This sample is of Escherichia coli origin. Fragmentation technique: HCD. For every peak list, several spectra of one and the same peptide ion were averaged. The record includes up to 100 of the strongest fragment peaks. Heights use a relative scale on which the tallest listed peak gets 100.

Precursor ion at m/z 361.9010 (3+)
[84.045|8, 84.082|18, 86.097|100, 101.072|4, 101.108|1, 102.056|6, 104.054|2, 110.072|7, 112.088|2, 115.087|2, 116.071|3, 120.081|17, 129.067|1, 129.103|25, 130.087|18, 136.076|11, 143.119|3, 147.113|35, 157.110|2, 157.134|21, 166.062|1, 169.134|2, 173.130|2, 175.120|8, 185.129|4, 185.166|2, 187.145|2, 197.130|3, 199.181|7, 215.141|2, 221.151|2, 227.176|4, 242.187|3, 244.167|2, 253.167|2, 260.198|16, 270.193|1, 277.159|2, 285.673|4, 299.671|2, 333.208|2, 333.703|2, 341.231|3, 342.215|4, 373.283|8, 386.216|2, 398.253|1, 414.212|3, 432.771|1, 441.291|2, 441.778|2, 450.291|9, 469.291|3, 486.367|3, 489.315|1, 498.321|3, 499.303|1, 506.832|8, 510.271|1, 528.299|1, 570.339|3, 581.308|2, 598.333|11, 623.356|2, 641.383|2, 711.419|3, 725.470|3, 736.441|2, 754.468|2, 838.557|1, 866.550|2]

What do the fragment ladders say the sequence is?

Since the precursor at m/z 361.9010 has charge 3+, its neutral mass is 1082.681 Da.

Stepping through the y ions from the C-terminus, beginning from water plus a proton (19.018):
y1 147.113: +128.095 = K
y2 260.198: +113.085 = L/I
y3 373.283: +113.085 = L/I
y4 486.367: +113.084 = L/I
Remaining mass between the last y ion and MH+: 597.32 = a gap that this step does not resolve

b ladder, read from the N-terminal end, beginning with a proton (1.007):
b2 185.129: +184.122 = a gap that could be A + L/I
b3 341.231: +156.102 = R
b4 469.291: +128.060 = Q
b5 598.333: +129.042 = E
b6 711.419: +113.086 = L/I
From the final b ion to the full peptide (MH+, water subtracted): 354.26 = a gap that this step does not resolve

Combined: <184.122>RQELLLK. These steps give only the mass of each gap. Read L as L or I.

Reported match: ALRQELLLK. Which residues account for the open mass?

184.122 = AL (calculated 184.121)
Total: 1082.681 Da calculated, 1082.681 Da from the precursor.

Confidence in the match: secure, 99%
Annotation: 147.11 (y1), 260.20 (y2), 373.28 (y3), 187.15 (y3^2), 486.37 (y4), 450.29 (y7^2), 506.83 (y8^2), 185.13 (b2), 341.23 (b3), 469.29 (b4), 598.33 (b5), 299.67 (b5^2), 711.42 (b6), 129.10 (y1-H2O), 130.09 (y1-NH3), 242.19 (y2-H2O), 441.78 (y7-NH3^2), 498.32 (y8-NH3^2), 581.31 (b5-NH3), 157.13 (a2), 441.29 (a4), 570.34 (a5), 199.18 (internal-LL-CO), 227.18 (internal-LL), 270.19 (internal-LR), 398.25 (internal-LRQ), 414.21 (internal-RQE), 84.05 (immonium E-H2O), 84.08 (immonium K-NH3), 86.10 (immonium L/I), 101.07 (immonium Q), 101.11 (immonium K), 102.06 (immonium E), 112.09 (immonium R-NH3)